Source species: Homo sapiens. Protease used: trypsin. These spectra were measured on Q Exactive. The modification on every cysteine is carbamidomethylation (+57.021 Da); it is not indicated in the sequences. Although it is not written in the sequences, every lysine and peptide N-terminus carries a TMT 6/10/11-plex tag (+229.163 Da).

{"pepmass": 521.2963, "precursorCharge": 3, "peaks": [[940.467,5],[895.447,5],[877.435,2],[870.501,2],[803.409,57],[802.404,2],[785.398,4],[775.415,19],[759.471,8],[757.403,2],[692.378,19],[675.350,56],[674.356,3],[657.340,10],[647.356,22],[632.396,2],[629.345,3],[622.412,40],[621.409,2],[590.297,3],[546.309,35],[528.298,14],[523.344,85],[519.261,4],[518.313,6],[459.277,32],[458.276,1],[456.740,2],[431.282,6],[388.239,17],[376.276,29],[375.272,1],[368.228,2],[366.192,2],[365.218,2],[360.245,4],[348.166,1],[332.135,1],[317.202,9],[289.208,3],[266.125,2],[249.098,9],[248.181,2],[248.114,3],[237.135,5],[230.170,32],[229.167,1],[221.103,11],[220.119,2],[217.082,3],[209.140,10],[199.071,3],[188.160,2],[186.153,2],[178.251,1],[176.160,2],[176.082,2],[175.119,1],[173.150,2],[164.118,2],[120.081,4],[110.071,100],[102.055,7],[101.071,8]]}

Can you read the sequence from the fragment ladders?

For the precursor at m/z 521.2963 in charge state 3+, the neutral mass is 1560.867 Da.

Take water plus a proton (19.018) as the start and read the y series from the C-terminus:
y1 376.276: +357.258 = K(+229.16)
y2 523.344: +147.068 = F
y3 622.412: +99.068 = V
y4 759.471: +137.059 = H
From the last y ion to the intact peptide (MH+): 802.40 = a gap that this step does not resolve

Stepping through the b ions from the N-terminus, beginning from a proton (1.007):
b1 317.202: +316.195 = S with the terminal +229.16
b2 388.239: +71.037 = A
b3 459.277: +71.038 = A
b4 546.309: +87.032 = S
b5 675.350: +129.041 = E
b6 803.409: +128.059 = Q
b7 940.467: +137.058 = H
Subtracting water and the last b ion from MH+: 603.40 = a gap that this step does not resolve

The peptide comes out as SAASEQHVFK, calculated mass 1560.867 Da.

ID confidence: 0.99
Matched peaks:
101.07,imm(Q)
102.06,imm(E)
110.07,imm(H)
120.08,imm(F)
199.07,internal SE-H2O
209.14,internal HV-CO
217.08,internal SE
230.17,whole tag
237.14,internal HV
266.13,internal QH
289.21,a1
317.20,b1
360.25,a2
376.28,y1
388.24,b2
431.28,a3
459.28,b3
518.31,a4
523.34,y2
528.30,b4-H2O
546.31,b4
622.41,y3
647.36,a5
657.34,b5-H2O
675.35,b5
759.47,y4
775.42,a6
785.40,b6-H2O
803.41,b6
870.50,y5-NH3
940.47,b7